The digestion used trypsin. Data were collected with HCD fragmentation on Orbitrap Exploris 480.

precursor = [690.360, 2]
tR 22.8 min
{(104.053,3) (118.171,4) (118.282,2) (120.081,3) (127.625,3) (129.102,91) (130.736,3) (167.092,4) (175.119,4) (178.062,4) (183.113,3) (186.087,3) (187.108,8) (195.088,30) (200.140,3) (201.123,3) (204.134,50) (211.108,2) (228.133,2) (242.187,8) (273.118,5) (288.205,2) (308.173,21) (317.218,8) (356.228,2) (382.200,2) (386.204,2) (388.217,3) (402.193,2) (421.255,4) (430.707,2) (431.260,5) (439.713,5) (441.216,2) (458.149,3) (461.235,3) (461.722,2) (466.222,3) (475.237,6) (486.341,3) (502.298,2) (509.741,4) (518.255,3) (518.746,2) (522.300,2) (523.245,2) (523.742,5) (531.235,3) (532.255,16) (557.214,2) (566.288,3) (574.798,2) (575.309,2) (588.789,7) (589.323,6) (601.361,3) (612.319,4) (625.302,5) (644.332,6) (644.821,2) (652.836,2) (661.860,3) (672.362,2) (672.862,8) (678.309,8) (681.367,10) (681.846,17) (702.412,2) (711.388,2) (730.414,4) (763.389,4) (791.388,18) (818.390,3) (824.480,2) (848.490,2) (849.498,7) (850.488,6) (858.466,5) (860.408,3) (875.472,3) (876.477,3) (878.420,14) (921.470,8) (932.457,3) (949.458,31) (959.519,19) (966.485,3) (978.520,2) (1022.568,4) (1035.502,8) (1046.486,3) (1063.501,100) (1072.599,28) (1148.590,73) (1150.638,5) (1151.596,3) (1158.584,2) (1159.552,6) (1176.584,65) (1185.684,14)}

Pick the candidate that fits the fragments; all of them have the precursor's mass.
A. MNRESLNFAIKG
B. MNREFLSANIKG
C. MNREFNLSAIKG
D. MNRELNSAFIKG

Answer: B, MNREFLSANIKG. Compare the matched b and y ions: 11 for A, 21 for B, 13 for C and 11 for D.

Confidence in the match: very high, 99%
Ions assigned:
204.13 → y2
317.22 → y3
431.26 → y4
502.30 → y5
589.32 → y6
702.41 → y7
849.50 → y8
978.52 → y9
402.19 → b3
531.24 → b4
678.31 → b5
791.39 → b6
878.42 → b7
439.71 → b7++
949.46 → b8
475.24 → b8++
1063.50 → b9
532.26 → b9++
1176.58 → b10
588.79 → b10++
652.84 → b11++
187.11 → y2-NH3
860.41 → b7-H2O
430.71 → b7-H2O++
466.22 → b8-H2O++
1046.49 → b9-NH3
523.25 → b9-H2O++
523.74 → b9-NH3++
1158.58 → b10-H2O
1159.55 → b10-NH3
644.33 → b11-NH3++
763.39 → a6
1035.50 → a9
1148.59 → a10
681.37 → parent-H2O++
681.85 → parent-NH3++
183.11 → int LS-H2O
186.09 → int AN
200.14 → int NI-CO
201.12 → int LS
228.13 → int NI
242.19 → int IK
273.12 → int SAN
356.23 → int NIK
386.20 → int LSAN
104.05 → imm M
120.08 → imm F
Apparently also in the isolation window: GHILTQEDVVIR, charge 2, m/z 690.39; its peaks: y1 175.12, b2 195.09, y2 288.21, b3 308.17, b4 421.26, y4 486.34, b5 522.30, y6 730.41, y7 858.47, y8 959.52, y9 1072.60, y10 1185.68